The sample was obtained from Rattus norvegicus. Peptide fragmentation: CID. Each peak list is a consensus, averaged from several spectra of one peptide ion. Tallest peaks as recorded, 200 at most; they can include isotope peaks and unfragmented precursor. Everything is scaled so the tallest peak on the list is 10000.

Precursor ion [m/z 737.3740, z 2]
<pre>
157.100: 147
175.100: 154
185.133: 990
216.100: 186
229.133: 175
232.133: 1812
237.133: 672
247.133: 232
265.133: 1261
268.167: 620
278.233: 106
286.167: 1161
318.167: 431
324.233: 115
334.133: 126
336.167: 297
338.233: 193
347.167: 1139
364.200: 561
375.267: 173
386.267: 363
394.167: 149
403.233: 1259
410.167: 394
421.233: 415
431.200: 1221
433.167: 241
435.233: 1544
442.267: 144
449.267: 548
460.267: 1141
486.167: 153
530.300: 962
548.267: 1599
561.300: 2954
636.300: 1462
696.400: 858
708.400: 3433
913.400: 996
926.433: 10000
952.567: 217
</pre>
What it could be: {"IATYVM(+15.99)AFTLDGR": 0.99}
PTMs: oxidation on M6; Monoisotopic mass: 1472.7334 Da; Share of listed intensity explained: 55%; Cleavages seen: 7 of 12
Assignments:
  185.133 b2
  232.133 y2
  268.167 b3-H2O
  286.167 b3
  347.167 y3
  460.267 y4
  530.300 b5-H2O
  561.300 y5
  636.300 y11-H2O(2+)
  926.433 y8